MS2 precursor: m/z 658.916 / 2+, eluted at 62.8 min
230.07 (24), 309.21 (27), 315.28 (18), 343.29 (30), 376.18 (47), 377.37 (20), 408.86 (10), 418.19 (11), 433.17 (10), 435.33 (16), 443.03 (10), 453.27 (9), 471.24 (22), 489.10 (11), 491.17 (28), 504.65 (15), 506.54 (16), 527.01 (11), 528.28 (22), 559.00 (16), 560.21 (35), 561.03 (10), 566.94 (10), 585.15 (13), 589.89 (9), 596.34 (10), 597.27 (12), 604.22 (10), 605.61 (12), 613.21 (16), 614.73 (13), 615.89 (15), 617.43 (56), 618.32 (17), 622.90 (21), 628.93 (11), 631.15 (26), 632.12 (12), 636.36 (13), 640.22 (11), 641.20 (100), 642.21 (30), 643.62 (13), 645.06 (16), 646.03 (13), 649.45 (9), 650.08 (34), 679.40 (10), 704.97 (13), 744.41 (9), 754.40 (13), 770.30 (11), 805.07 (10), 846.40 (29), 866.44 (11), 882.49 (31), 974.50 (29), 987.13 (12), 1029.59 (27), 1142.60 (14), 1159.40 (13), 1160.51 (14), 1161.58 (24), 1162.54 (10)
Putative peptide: (tmt)-LQGLLQFLR (0.99)
Share of listed intensity explained: 36%
Cleavages seen: 8 of 8
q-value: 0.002
Order taken from the database: none
Assigned peaks: 315.28 [a1], 343.29 [b1], 418.19 [y3-17], 435.33 [y3], 453.27 [b2-18], 471.24 [b2], 528.28 [b3], 641.20 [b4], 642.21 [b4 M+1], 650.08 [prec-18^2], 754.40 [b5], 846.40 [y7], 882.49 [b6], 974.50 [y8], 1029.59 [b7], 1142.60 [b8]

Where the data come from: Organism of origin: Homo sapiens. Experimental condition: material: cells (streptavidin-enriched proximity-labeled proteins); genotype: doxycycline-inducible AT1R-APEX overexpression; extract: biotin-streptavidin enrichment; method: TMT multiplexed labeling, Orbitrap. The enzyme used for digestion was trypsin. Fragmentation was carried out by CID. Fragment tolerance: 0.5 m/z.